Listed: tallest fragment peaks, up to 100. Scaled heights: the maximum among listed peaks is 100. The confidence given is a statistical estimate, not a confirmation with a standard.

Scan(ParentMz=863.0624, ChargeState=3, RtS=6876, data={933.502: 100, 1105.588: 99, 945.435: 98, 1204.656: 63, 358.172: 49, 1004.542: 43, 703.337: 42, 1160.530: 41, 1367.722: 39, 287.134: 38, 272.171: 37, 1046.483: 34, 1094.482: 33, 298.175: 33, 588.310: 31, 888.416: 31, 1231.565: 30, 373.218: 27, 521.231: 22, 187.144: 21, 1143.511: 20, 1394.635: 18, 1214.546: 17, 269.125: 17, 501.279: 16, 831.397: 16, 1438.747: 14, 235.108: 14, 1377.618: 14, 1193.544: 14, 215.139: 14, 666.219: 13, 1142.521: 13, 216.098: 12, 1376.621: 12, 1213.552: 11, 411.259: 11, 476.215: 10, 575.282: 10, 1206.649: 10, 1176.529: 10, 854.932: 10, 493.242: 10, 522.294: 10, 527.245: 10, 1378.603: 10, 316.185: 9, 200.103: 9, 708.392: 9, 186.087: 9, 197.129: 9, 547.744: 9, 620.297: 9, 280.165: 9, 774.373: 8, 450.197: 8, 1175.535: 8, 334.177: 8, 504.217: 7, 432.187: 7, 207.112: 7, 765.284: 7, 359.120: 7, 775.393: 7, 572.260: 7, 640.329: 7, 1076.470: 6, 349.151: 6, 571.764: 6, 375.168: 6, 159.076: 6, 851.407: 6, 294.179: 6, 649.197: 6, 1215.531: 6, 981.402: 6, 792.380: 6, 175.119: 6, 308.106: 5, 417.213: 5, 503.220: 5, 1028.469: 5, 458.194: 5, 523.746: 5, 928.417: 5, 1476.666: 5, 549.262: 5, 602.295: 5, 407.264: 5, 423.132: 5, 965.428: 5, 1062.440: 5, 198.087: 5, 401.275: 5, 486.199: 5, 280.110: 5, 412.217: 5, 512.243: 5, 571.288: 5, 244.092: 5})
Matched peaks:
mz,ion
175.12,y1+
272.17,y2+
373.22,y3+
501.28,y5+
588.31,y6+
703.34,y7+
831.40,y8+
888.42,y9+
945.44,y10+
1046.48,y11+
523.75,y11++
1160.53,y12+
1231.57,y13+
1394.64,y14+
215.14,b2+
316.19,b3+
851.41,b7+
965.43,b8+
1094.48,b9+
1193.54,b10+
928.42,y10-NH3+
1028.47,y11-H2O+
1142.52,y12-H2O+
1143.51,y12-NH3+
571.76,y12-H2O++
572.26,y12-NH3++
1213.55,y13-H2O+
1214.55,y13-NH3+
1376.62,y14-H2O+
1377.62,y14-NH3+
1476.67,y15-NH3+
197.13,b2-H2O+
298.18,b3-H2O+
411.26,b4-H2O+
571.29,b5-H2O+
1076.47,b9-H2O+
1175.54,b10-H2O+
1176.53,b10-NH3+
187.14,a2+
186.09,internal-AN
198.09,internal-NT-H2O
207.11,internal-YA-CO
216.10,internal-NT
235.11,internal-YA
244.09,internal-NE
280.11,internal-C(cam)F-CO
308.11,internal-C(cam)F
334.18,internal-VYA
349.15,internal-YAN
359.12,internal-DNE
375.17,internal-TIC(cam)
423.13,internal-C(cam)FD
450.20,internal-YANT
476.22,internal-TTIC(cam)
Candidate sequences: {"ITTIC(cam)FDNEVYANTGGQDSGATPR": "near certain, 99%"}
PTMs: carbamidomethylation on C5
Molecular formula: C108H167N31O41S
Error: -0.1 ppm
Matched intensity: 53%
Backbone bonds with an ion: 18 of 23
Source protein: Ferredoxin oxidoreductase beta subunit (forB1, O67255)
Protein positions: 151-174
Probably mixed in: ASQAYVTAPQSVDLFK, charge 2, m/z 862.95; its peaks: b2+ 159.08, b3+ 287.13, y2+ 294.18, b4+ 358.17, y3+ 407.26, b5+ 521.23, y4+ 522.29, y6+ 708.39, y8+ 933.50, y9+ 1004.54, y10+ 1105.59, y11+ 1204.66, y12+ 1367.72, y13+ 1438.75

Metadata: The biological material was derived from Aquifex aeolicus. Recorded for this sample: strain: VF5; material: cells; medium: SME mineral medium with H2/CO2 and thiosulfate; time: late exponential phase; extract: soluble fraction. The proteins were cleaved with trypsin. These are HCD spectra acquired on Q Exactive.